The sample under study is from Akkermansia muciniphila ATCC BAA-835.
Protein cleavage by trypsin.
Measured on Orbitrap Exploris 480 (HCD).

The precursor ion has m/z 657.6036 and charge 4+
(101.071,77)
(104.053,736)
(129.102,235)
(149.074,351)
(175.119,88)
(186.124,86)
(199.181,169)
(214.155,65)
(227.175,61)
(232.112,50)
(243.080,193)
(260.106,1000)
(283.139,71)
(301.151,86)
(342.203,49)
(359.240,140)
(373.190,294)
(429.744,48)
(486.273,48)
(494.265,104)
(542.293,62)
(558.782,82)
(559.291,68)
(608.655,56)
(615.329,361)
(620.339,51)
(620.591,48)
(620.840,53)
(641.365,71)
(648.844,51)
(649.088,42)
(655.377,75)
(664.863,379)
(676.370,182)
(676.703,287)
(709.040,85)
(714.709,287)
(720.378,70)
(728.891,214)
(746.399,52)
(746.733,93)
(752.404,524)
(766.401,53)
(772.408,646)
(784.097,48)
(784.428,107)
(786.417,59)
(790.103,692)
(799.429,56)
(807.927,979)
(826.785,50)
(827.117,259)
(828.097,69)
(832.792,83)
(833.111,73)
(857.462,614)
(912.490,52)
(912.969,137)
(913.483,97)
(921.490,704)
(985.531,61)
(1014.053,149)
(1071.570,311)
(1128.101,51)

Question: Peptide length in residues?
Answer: It contains 23 residues.

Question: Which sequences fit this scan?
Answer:
- MQIIDGKQVASQVLEEVERDIAR (firm, 99%)

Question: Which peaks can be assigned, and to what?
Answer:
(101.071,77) [imm. Q]
(104.053,736) [imm. M]
(129.102,235) [n/a]
(149.074,351) [n/a]
(175.119,88) [y1]
(186.124,86) [GK internal]
(199.181,169) [II-CO internal]
(214.155,65) [n/a]
(227.175,61) [II internal]
(232.112,50) [a2]
(243.080,193) [b2-NH3]
(260.106,1000) [b2]
(283.139,71) [n/a]
(301.151,86) [DGK internal]
(342.203,49) [IID internal]
(359.240,140) [y3]
(373.190,294) [b3]
(429.744,48) [y7²⁺]
(486.273,48) [b4]
(494.265,104) [y8²⁺]
(542.293,62) [n/a]
(558.782,82) [y9²⁺]
(559.291,68) [n/a]
(608.655,56) [n/a]
(615.329,361) [y10²⁺]
(620.339,51) [n/a]
(620.591,48) [n/a]
(620.840,53) [n/a]
(641.365,71) [n/a]
(648.844,51) [n/a]
(649.088,42) [n/a]
(655.377,75) [n/a]
(664.863,379) [y11²⁺]
(676.370,182) [y18³⁺]
(676.703,287) [y18³⁺ isotope]
(709.040,85) [n/a]
(714.709,287) [y19³⁺]
(720.378,70) [y12-NH3²⁺]
(728.891,214) [y12²⁺]
(746.399,52) [n/a]
(746.733,93) [n/a]
(752.404,524) [y20³⁺]
(766.401,53) [n/a]
(772.408,646) [y13²⁺]
(784.097,48) [n/a]
(784.428,107) [n/a]
(786.417,59) [b7]
(790.103,692) [y21³⁺]
(799.429,56) [n/a]
(807.927,979) [y14²⁺]
(826.785,50) [n/a]
(827.117,259) [n/a]
(828.097,69) [n/a]
(832.792,83) [y22³⁺]
(833.111,73) [n/a]
(857.462,614) [y15²⁺]
(912.490,52) [y16-H2O²⁺]
(912.969,137) [y16-NH3²⁺]
(913.483,97) [n/a]
(921.490,704) [y16²⁺]
(985.531,61) [y17²⁺]
(1014.053,149) [y18²⁺]
(1071.570,311) [y19²⁺]
(1128.101,51) [y20²⁺]

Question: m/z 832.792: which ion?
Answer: The ion at m/z 832.792 is y22³⁺, corresponding to the last 22 residues (QIIDGKQVASQVLEEVERDIAR), charge 3+.

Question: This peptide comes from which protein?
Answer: Bifunctional protein FolD (folD, B2UM17), residues 1 to 23.

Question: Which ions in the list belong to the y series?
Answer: y1, y3, y7, y8, y9, y10, y11, y12, y13, y14, y15, y16, y17, y18, y19, y20, y21 and y22.

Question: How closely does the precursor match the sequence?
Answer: Theoretical m/z 657.6010; mass error +4.0 ppm.